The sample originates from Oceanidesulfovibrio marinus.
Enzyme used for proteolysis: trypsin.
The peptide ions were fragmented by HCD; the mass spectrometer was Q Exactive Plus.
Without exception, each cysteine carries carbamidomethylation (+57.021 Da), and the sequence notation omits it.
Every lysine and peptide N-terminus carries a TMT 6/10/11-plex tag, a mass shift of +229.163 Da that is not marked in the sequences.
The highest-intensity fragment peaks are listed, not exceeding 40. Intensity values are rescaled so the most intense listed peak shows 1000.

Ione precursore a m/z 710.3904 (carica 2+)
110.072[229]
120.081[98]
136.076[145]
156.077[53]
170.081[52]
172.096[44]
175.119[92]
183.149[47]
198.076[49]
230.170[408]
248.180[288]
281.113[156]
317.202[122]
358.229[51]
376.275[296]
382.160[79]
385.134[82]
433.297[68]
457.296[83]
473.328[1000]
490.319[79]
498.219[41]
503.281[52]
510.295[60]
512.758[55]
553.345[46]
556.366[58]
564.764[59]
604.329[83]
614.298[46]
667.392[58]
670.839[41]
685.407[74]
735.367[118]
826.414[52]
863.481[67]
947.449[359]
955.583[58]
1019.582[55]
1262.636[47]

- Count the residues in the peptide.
  Peptide length = 8 residues.

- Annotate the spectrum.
  376.275: y1 +K
473.328: y2 +P
685.407: y4 +PD
317.202: b1 +S
503.281: b2 +W
604.329: b3 +T
735.367: b4 +M
947.449: b6 +PD
667.392: y4-H2O
230.170: intact tag

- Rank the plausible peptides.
    SWTMPDPK	confident, 99%

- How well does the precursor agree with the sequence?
  Against the calculated m/z of 710.3890, the error is +2.0 ppm.

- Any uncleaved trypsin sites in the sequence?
  No, none.